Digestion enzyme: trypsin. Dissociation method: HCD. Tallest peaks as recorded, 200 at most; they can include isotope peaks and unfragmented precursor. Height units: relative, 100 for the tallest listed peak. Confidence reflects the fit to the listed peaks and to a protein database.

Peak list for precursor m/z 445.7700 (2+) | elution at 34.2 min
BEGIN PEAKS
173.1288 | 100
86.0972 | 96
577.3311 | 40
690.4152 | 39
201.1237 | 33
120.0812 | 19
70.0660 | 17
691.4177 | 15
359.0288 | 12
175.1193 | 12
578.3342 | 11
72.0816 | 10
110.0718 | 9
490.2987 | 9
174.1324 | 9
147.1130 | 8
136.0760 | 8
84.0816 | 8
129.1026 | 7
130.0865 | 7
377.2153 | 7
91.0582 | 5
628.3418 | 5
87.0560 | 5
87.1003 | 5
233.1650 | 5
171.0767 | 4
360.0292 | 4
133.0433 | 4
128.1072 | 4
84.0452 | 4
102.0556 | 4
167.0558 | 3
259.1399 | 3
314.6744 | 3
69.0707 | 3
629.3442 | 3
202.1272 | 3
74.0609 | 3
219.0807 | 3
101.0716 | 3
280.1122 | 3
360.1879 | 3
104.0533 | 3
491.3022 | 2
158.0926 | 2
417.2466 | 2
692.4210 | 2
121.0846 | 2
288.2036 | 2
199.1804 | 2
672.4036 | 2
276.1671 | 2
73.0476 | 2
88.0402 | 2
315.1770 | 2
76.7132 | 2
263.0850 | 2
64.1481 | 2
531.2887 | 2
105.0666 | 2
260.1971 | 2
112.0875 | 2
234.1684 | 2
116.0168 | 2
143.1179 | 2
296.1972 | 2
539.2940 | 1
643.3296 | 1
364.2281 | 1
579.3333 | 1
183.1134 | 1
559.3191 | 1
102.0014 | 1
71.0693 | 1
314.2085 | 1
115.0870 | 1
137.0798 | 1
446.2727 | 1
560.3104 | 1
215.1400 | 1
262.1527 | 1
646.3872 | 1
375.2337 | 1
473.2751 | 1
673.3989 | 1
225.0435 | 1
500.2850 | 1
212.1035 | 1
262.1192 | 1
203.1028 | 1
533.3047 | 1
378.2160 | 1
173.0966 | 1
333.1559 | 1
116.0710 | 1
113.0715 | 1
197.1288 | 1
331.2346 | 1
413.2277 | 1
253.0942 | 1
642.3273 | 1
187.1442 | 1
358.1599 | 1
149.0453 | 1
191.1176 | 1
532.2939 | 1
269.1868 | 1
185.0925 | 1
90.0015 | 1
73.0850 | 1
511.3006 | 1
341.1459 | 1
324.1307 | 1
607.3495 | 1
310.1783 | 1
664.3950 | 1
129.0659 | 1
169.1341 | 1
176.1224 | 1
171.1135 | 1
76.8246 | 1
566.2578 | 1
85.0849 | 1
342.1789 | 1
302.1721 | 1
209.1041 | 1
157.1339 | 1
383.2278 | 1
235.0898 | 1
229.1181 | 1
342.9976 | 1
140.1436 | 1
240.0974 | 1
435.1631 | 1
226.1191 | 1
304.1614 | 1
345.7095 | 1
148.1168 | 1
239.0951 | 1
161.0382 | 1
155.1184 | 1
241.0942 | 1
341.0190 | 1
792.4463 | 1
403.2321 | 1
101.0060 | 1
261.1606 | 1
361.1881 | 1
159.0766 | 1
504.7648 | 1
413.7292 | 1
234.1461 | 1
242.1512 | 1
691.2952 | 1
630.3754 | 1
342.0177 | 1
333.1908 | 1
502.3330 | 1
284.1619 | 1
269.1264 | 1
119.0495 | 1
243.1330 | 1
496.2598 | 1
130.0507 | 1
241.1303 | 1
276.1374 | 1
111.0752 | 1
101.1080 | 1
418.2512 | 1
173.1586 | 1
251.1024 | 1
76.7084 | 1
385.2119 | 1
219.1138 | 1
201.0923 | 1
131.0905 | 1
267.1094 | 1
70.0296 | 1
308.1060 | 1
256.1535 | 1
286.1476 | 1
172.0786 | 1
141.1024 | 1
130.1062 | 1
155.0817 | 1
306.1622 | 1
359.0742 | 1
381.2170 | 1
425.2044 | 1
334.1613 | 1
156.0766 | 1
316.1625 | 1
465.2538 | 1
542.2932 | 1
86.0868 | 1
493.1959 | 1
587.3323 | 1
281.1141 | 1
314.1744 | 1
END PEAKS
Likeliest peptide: SIISLTTR
Chance of being right: 99%
Formula: C38H71N11O13; Calculated mass: 889.5233 Da; Error: +2.4 ppm; Share of listed intensity explained: 59%; Backbone bonds with an ion: 6 of 7; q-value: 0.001; Order not shown by the fragments: S1-I2
Annotated peaks: 173.13 -> a2, 86.10 -> immonium L/I, 577.33 -> y5, 690.42 -> y6, 201.12 -> b2, 691.42 -> y6 isotope, 175.12 -> y1, 578.33 -> y5 isotope, 490.30 -> y4, 174.13 -> a2 isotope, 377.22 -> y3, 87.10 -> immonium L/I isotope, 259.14 -> y2-NH3, 202.13 -> b2 isotope, 74.06 -> immonium T, 360.19 -> y3-NH3, 491.30 -> y4 isotope, 158.09 -> y1-NH3, 692.42 -> y6 2nd isotope, 672.40 -> y6-H2O, 276.17 -> y2, 112.09 -> immonium R-NH3, 296.20 -> b3-H2O, 579.33 -> y5 2nd isotope, 183.11 -> b2-H2O, 559.32 -> y5-H2O, 314.21 -> b3, 560.31 -> y5-NH3, 215.14 -> int LT, 473.28 -> y4-NH3, 203.10 -> int TT, 378.22 -> y3 isotope, 197.13 -> int LT-H2O, 187.14 -> int LT-CO, 185.09 -> int TT-H2O, 176.12 -> y1 isotope, 302.17 -> int SLT, 383.23 -> b4-H2O, 345.71 -> y6²⁺, 361.19 -> y3-NH3 isotope, 284.16 -> int SLT-H2O